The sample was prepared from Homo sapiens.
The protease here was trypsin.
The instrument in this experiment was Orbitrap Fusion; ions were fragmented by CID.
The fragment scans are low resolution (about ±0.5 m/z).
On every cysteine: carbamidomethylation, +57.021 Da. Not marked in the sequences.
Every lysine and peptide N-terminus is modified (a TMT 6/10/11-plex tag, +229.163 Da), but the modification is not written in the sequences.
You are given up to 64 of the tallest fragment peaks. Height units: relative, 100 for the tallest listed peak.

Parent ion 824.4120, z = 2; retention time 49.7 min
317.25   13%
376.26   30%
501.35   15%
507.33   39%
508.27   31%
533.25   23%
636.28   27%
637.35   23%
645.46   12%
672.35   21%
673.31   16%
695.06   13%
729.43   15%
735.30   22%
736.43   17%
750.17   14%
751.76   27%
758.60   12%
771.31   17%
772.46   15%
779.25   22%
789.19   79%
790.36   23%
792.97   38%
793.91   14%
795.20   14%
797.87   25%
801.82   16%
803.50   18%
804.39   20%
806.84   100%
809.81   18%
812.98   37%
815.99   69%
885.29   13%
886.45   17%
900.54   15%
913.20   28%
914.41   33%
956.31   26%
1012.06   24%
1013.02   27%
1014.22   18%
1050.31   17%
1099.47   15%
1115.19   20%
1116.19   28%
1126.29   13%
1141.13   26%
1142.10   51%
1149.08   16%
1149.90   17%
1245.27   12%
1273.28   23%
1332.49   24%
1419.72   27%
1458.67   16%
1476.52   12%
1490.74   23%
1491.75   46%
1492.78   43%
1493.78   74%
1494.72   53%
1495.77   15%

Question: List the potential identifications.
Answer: SSECGYVEMK [confident]

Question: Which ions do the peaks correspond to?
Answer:
317.25 → b1
376.26 → y1 or a2
507.33 → y2
533.25 → b3
636.28 → y3
735.30 → y4
750.17 → b5
913.20 → b6
1115.19 → y7

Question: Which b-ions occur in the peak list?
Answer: b1, b3, b5 and b6.

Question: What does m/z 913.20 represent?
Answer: Ion b6 is the peak at m/z 913.20: the first 6 residues (SSECGY), charge 1+.

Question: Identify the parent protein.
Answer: Multiple epidermal growth factor-like domains protein 10 (MEGF10, Q96KG7), residues 1043 to 1052.